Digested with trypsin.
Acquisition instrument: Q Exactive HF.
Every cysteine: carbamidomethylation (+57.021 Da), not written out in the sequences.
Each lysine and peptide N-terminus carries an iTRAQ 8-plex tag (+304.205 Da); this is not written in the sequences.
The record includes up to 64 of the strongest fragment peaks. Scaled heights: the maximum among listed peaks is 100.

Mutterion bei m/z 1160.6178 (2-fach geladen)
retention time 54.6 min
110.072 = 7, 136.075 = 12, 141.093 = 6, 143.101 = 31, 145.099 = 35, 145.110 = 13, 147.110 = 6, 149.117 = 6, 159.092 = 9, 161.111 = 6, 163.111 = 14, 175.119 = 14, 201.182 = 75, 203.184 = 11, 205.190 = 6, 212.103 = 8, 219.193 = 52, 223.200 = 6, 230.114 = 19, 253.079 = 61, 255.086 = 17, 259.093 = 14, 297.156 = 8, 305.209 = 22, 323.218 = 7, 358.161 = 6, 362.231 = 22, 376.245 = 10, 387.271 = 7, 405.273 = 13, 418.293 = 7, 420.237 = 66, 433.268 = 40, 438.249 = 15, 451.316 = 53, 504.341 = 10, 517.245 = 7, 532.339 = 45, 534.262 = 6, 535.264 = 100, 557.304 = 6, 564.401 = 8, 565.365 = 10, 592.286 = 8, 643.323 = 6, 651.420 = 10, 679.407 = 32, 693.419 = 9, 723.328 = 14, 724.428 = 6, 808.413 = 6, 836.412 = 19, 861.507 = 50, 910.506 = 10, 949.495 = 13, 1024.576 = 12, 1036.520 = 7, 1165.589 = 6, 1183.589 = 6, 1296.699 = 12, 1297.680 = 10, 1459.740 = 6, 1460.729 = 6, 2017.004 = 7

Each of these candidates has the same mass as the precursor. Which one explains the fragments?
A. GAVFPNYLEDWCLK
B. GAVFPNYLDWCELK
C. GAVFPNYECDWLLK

GAVFPNYLEDWCLK, listed as A.

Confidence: confident, 99%
Ion assignments: y1 (451.32), b3 (532.34), b2 (433.27), b4 (679.41), cleaved tag (305.21), b1 (362.23), a2 (405.27), imm. Y (136.08), y4 (910.51), a3 (504.34), imm. W (159.09), y2 (564.40), y3 (724.43), int(LED) (358.16)